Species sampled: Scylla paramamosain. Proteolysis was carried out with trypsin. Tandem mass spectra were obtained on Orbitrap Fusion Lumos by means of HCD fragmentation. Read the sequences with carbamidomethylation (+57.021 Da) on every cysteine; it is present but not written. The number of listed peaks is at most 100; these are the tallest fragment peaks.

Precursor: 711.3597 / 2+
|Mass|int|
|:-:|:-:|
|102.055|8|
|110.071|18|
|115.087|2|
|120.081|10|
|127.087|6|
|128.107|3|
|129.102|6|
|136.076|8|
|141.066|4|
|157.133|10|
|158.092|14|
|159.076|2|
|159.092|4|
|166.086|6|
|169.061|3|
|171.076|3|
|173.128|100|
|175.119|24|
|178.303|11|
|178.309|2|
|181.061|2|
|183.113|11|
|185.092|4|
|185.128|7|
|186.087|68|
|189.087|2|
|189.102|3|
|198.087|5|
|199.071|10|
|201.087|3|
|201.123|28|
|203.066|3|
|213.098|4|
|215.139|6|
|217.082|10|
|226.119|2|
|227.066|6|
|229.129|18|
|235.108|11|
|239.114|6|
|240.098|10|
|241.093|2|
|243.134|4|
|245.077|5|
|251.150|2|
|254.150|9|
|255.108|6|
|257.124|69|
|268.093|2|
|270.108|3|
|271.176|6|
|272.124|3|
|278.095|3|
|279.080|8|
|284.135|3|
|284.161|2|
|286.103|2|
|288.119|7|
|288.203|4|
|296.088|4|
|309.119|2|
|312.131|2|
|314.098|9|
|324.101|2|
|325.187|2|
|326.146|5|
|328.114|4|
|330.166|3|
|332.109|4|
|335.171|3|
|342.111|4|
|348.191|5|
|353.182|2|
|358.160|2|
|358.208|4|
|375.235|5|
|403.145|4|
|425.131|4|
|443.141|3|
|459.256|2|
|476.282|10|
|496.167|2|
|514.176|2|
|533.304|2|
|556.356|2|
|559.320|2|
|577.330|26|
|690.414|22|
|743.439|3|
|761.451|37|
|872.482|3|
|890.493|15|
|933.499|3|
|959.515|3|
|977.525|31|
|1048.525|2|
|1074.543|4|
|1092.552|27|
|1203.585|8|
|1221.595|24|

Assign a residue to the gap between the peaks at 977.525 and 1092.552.
The step is 115.027; aspartate (D) has residue mass 115.027 and matches it.

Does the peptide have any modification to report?
None.

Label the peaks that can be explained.
175.119 -> y1 | 288.203 -> y2 | 375.235 -> y3 | 476.282 -> y4 | 577.330 -> y5 | 690.414 -> y6 | 761.451 -> y7 | 890.493 -> y8 | 977.525 -> y9 | 1092.552 -> y10 | 1221.595 -> y11 | 201.123 -> b2 | 330.166 -> b3 | 158.092 -> y1-NH3 | 271.176 -> y2-NH3 | 358.208 -> y3-NH3 | 459.256 -> y4-NH3 | 559.320 -> y5-H2O | 743.439 -> y7-H2O | 872.482 -> y8-H2O | 959.515 -> y9-H2O | 1074.543 -> y10-H2O | 1203.585 -> y11-H2O | 183.113 -> b2-H2O | 173.128 -> a2 | 157.133 -> AL-CO internal | 171.076 -> TS-H2O internal | 185.128 -> AL internal | 189.087 -> TS internal | 199.071 -> SE-H2O internal | 201.087 -> EA internal | 203.066 -> DS internal | 215.139 -> LT internal | 217.082 -> SE internal | 227.066 -> ED-H2O internal | 243.134 -> LE internal | 245.077 -> ED internal | 270.108 -> SEA-H2O internal | 288.119 -> SEA internal | 314.098 -> EDS-H2O internal | 332.109 -> EDS internal | 358.160 -> LED internal | 403.145 -> DSEA internal | 102.055 -> immonium E

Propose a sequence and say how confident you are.
SLEDSEALTTSLR
ID confidence: 0.99
Runners-up: none

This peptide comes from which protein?
Lamin (O3P69_013522, A0AAW0SAQ6), residues 268 to 280.

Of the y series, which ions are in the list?
y1, y2, y3, y4, y5, y6, y7, y8, y9, y10 and y11.

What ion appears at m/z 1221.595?
What appears at m/z 1221.595 is y11, namely the last 11 residues (EDSEALTTSLR), charge 1+.